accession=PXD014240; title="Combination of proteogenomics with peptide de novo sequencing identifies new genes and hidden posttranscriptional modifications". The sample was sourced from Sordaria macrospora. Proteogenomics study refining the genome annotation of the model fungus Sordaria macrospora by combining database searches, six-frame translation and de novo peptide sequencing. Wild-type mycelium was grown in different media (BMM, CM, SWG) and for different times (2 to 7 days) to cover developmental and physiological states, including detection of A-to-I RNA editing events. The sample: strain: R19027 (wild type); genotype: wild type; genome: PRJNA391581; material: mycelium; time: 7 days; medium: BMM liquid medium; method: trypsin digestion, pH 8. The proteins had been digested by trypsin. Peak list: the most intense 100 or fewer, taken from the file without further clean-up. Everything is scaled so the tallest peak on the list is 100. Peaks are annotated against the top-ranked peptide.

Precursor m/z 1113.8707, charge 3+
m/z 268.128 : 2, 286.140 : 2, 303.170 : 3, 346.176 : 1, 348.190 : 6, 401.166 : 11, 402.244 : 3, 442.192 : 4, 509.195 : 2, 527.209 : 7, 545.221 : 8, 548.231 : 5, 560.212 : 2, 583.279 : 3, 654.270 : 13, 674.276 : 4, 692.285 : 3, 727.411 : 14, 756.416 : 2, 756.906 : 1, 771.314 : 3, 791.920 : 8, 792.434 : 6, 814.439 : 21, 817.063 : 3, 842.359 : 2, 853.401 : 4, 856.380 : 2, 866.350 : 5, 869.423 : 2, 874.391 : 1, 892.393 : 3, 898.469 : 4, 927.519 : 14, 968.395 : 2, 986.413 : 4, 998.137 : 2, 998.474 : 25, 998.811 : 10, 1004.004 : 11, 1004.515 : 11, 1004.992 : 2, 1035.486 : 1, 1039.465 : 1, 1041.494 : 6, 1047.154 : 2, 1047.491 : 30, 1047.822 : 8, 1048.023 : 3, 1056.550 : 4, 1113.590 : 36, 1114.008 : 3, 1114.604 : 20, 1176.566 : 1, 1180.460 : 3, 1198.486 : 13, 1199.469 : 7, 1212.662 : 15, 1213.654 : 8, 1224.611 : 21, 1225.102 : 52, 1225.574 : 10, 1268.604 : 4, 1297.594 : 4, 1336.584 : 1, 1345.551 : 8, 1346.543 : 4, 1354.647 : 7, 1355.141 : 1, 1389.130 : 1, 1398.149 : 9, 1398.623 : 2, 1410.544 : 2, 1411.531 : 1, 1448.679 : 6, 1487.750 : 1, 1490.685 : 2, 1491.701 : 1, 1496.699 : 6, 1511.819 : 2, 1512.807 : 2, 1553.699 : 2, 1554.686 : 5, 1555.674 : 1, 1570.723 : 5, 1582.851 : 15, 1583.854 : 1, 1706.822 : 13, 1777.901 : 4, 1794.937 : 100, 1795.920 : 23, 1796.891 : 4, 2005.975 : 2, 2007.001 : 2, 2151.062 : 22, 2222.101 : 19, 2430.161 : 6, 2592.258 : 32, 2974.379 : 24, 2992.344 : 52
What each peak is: y(17) (1794.937), y(24)^2+ M+1 (1225.102), y(26) (2592.258), y(30)-H2O (2974.379), y(21) (2151.062), y(24)^2+ (1224.611), y(7) (814.439), y(22) (2222.101), y(15) (1582.851), y(11) (1212.662), y(8) (927.519), y(6) (727.411), y(19)^2+ (1004.004), int(PTSD) (401.166), y(15)^2+ (791.920), int(PTSDGS) (545.221), y(30)^2+ (1496.699), b(3) (348.190), y(24)-H2O (2430.161), y(17)-NH3 (1777.901), y(9) (1056.550), int(PEAGS) (442.192), y(3) (402.244), int(PDAGNK) (583.279), b(9) (892.393), y(30)^3+ (998.137), int(PTS-H2O) (268.128), int(PTS) (286.140), y(14) (1511.819), y(14)^2+ (756.416), b(9)-H2O (874.391), int(FPT) (346.176), y(15) M+1 (1583.854), y(28)-NH3^2+ (1389.130)
Peptide: TVFPTSDGSPEAGSPDPDAGNKVGEISPVEQVR
ID confidence: 90%
Also possible: none in contention
Matched intensity: 50%
Bond coverage: 15 of 32
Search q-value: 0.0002
Taxon: Sordaria macrospora
Measured neutral mass: 3338.590 Da
Residues the ladder does not order: T1-F3, P4-D7, G8-S9, P10-E11, G13-S14, P15-D16, P17-D18, G20-K22, V23-G24, P28-E30, Q31-R33